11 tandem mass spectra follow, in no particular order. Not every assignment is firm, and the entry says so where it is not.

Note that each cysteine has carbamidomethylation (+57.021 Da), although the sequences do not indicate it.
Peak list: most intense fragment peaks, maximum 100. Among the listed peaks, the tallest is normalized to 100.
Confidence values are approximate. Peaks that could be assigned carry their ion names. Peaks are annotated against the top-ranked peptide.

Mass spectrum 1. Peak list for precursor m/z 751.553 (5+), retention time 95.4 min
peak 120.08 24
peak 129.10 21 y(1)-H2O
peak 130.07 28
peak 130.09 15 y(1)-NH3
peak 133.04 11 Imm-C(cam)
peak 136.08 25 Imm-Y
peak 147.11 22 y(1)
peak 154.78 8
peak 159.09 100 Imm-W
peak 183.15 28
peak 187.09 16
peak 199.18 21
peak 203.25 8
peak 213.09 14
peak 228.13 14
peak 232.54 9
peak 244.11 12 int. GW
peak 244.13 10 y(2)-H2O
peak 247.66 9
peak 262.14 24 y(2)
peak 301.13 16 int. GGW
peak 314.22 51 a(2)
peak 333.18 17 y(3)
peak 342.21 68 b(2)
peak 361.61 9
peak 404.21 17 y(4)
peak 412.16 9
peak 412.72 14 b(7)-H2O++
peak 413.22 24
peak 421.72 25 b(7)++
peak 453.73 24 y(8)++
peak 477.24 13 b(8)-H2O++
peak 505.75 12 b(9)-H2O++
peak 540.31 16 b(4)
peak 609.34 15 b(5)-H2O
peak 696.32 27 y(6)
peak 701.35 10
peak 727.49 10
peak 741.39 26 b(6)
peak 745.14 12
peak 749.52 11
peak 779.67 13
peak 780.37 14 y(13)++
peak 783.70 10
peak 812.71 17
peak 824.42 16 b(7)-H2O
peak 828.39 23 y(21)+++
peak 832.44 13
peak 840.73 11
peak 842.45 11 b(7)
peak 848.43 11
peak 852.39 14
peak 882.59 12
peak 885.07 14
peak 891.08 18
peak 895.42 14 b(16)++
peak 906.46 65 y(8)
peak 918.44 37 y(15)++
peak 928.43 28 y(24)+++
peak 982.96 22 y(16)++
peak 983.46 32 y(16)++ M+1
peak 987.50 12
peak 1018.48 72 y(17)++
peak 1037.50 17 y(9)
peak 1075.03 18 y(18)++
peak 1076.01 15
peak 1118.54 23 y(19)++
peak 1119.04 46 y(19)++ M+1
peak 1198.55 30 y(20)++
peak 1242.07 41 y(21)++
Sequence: K(+114.04)VPTSNTEGGWSCSLAEYIRHNDMPIYEAADK, 0.99
Calculated monoisotopic mass: 3752.7199 Da
Measured neutral mass: 3752.729 Da

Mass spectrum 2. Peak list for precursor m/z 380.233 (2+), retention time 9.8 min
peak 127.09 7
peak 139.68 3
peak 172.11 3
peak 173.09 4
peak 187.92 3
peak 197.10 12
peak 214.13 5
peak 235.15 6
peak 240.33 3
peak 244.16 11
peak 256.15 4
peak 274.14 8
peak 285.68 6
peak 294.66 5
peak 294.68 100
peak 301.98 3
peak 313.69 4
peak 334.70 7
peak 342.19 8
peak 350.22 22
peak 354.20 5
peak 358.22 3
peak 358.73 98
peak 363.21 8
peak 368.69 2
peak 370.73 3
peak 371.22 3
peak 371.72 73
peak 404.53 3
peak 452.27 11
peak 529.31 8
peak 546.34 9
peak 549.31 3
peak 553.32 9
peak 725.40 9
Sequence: none found
Measured neutral mass: 758.451 Da

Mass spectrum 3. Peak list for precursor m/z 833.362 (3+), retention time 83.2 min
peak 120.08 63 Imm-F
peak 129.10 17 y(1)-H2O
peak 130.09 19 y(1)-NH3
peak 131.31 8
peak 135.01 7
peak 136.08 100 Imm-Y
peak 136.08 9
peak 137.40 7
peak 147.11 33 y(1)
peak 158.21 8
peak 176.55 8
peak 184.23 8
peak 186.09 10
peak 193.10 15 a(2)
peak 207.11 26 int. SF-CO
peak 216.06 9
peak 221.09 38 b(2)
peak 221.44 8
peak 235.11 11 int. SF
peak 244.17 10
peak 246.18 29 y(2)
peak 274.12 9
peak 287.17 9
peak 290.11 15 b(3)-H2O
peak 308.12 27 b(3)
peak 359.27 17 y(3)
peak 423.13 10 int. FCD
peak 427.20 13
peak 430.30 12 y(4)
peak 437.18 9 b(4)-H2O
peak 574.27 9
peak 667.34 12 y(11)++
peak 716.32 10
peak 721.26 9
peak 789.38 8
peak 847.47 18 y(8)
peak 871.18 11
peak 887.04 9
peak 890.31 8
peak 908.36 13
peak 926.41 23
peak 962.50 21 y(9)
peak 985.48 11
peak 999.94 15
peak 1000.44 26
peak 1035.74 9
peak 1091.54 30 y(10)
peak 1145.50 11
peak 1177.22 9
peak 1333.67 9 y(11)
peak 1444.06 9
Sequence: YGSFFCDCGAK(+114.04)EDGSCLALVK, 0.99
Calculated monoisotopic mass: 2497.0712 Da
Measured neutral mass: 2497.064 Da

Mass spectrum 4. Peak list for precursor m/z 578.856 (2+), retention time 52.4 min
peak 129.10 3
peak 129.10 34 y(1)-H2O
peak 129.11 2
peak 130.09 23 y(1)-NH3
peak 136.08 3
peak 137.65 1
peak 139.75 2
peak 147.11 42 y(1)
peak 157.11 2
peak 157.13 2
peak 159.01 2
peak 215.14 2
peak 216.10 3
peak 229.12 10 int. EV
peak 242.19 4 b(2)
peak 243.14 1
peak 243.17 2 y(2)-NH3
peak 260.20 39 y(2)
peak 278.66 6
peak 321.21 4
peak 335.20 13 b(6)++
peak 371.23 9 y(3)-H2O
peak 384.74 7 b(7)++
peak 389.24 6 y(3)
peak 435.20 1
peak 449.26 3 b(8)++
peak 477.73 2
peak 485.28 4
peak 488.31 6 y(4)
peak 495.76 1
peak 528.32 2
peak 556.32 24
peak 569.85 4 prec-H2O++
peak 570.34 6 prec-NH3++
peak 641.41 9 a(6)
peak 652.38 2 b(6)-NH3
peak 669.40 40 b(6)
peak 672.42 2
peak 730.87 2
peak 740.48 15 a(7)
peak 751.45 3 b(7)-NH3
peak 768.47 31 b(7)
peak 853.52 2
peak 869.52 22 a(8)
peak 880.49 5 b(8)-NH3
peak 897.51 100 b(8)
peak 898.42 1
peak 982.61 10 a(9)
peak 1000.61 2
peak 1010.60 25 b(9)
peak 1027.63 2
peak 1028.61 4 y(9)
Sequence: KLRAAEVEIK, 0.90
Calculated monoisotopic mass: 1155.6976 Da
Measured neutral mass: 1155.697 Da

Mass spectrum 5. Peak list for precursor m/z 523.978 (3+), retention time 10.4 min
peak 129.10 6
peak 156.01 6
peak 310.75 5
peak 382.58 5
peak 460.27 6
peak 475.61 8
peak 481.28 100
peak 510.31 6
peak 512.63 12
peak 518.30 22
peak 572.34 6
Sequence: no reliable match
Measured neutral mass: 1568.912 Da

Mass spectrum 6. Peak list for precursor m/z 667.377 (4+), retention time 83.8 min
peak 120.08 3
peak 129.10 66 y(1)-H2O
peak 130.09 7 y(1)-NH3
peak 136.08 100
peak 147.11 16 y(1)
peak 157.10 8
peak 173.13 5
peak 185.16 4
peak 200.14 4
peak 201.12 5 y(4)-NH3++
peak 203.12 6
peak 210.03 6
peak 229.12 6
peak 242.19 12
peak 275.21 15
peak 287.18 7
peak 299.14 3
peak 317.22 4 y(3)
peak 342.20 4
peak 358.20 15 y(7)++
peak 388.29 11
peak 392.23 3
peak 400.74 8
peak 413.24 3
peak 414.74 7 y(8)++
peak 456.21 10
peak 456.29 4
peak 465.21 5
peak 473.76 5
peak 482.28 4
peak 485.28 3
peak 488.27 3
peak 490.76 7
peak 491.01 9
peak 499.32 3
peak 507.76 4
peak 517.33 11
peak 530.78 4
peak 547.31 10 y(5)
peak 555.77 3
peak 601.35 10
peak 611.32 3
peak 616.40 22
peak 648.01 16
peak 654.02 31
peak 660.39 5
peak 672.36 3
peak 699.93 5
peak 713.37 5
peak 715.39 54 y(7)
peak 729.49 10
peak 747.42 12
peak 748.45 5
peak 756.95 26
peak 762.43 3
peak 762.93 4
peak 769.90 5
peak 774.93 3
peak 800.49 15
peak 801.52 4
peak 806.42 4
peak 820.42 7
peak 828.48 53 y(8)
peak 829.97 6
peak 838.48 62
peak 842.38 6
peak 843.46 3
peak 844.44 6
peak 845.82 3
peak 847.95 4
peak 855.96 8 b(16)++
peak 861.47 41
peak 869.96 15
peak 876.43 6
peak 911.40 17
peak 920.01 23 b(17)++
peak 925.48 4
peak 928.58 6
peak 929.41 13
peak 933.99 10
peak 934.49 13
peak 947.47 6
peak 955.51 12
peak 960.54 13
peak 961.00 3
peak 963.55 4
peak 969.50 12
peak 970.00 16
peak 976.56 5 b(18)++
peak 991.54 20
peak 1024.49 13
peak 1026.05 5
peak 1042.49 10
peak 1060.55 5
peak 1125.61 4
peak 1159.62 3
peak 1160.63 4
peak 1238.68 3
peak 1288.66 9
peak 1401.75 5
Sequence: EGGIRSLWRGNGTNVIKIAPETAVK, 0.70
Measured neutral mass: 2665.479 Da

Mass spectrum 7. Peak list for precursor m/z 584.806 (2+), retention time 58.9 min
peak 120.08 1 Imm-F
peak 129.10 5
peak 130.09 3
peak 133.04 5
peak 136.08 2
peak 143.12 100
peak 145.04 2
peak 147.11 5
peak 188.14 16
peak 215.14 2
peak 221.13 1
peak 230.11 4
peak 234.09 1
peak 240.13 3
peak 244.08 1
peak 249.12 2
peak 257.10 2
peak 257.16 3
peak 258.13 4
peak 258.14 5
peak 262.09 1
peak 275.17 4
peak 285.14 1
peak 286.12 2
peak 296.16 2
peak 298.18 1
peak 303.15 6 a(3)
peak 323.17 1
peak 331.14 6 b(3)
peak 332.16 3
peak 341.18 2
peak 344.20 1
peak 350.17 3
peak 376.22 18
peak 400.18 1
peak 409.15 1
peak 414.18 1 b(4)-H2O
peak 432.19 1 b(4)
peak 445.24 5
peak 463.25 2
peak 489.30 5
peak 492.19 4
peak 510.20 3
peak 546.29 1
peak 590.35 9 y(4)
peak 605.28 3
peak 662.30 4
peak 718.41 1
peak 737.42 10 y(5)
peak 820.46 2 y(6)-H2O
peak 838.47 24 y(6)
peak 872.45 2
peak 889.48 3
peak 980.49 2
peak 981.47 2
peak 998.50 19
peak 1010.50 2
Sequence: QAMTFMKRR, 0.45
Measured neutral mass: 1167.597 Da

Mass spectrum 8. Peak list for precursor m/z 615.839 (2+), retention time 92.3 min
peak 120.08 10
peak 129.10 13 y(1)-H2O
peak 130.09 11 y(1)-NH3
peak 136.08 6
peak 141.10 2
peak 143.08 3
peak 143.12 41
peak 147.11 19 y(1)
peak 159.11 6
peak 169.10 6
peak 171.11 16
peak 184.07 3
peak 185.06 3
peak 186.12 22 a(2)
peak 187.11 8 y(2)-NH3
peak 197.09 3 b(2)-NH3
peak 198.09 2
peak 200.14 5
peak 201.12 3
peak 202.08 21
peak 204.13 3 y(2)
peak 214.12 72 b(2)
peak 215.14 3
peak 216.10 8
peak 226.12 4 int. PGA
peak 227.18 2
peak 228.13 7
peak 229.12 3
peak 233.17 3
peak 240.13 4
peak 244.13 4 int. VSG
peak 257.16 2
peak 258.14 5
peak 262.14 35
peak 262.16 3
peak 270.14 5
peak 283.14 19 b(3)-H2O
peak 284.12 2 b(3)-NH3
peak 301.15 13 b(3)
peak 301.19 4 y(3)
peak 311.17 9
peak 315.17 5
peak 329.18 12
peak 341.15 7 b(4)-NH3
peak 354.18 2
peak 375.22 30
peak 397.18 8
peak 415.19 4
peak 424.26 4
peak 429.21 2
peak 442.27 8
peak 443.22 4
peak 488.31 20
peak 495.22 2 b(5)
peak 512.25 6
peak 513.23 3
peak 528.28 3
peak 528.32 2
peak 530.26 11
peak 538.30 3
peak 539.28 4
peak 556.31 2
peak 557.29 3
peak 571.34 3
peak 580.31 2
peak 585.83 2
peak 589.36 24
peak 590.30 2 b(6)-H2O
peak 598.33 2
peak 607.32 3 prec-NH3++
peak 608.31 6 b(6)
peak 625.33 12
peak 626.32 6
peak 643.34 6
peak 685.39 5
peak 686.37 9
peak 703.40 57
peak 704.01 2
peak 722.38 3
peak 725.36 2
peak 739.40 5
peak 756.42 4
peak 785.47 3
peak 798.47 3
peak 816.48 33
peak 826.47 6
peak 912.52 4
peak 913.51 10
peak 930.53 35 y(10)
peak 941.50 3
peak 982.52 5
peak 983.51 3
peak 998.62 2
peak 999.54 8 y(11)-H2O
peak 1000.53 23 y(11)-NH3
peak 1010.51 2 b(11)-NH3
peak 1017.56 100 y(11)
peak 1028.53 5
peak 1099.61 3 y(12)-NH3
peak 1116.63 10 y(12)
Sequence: NVSGHLPPGAPGK, 0.65
Measured neutral mass: 1229.663 Da

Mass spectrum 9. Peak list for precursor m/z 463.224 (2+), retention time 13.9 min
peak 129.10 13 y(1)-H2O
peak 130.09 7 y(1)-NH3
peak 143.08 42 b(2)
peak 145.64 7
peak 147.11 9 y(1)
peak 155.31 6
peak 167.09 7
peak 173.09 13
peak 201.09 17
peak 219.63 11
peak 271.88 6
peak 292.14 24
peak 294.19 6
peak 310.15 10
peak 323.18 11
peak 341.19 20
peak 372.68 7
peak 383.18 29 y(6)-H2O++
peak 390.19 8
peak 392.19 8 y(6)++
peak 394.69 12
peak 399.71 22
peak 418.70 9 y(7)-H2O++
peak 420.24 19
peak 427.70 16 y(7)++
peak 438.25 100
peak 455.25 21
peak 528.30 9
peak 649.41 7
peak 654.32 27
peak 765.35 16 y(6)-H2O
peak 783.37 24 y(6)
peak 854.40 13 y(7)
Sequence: AALEAYCK, 0.35
Measured neutral mass: 924.433 Da

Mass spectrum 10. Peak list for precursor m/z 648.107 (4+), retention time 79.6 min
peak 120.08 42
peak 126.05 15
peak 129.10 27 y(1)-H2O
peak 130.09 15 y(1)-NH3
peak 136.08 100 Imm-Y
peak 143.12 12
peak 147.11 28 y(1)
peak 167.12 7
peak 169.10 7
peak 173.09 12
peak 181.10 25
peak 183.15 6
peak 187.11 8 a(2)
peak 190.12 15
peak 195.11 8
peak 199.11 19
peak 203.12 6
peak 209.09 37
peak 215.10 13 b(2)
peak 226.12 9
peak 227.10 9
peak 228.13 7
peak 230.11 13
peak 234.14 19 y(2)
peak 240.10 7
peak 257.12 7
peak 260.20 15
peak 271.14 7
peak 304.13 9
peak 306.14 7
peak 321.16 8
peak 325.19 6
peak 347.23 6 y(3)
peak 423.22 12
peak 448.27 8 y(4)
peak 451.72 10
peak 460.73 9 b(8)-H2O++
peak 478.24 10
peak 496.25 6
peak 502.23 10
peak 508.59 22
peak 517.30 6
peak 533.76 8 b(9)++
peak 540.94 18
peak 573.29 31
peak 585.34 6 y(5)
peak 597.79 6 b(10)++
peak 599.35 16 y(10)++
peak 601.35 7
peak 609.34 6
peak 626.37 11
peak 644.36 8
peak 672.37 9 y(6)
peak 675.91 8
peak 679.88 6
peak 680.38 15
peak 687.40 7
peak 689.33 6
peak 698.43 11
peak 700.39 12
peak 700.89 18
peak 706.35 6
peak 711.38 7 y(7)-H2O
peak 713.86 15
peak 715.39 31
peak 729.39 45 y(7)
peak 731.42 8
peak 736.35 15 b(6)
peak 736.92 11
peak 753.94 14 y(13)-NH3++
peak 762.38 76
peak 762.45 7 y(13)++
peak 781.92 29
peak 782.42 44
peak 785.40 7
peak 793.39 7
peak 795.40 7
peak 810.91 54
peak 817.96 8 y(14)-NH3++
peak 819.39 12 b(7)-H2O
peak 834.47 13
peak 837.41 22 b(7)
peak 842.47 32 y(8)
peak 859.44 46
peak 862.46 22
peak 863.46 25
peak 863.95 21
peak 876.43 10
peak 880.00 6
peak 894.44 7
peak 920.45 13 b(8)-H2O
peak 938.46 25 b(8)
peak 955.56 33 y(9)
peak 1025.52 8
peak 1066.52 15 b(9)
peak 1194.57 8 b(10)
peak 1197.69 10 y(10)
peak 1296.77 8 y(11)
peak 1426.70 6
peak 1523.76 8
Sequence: VDTRYTTTQQVVK(+114.04)LIGSHTISK, 0.99
Calculated monoisotopic mass: 2588.3922 Da
Measured neutral mass: 2588.399 Da

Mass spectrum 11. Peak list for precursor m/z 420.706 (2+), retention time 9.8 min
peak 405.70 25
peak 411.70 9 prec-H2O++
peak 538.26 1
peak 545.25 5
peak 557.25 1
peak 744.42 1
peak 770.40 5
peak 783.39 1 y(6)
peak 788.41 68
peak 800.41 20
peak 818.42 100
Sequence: GKQYCGK, 0.60
Measured neutral mass: 839.397 Da

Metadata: Enzymatic digestion was performed using trypsin. Spectra from Orbitrap Exploris 480, fragmentation method HCD.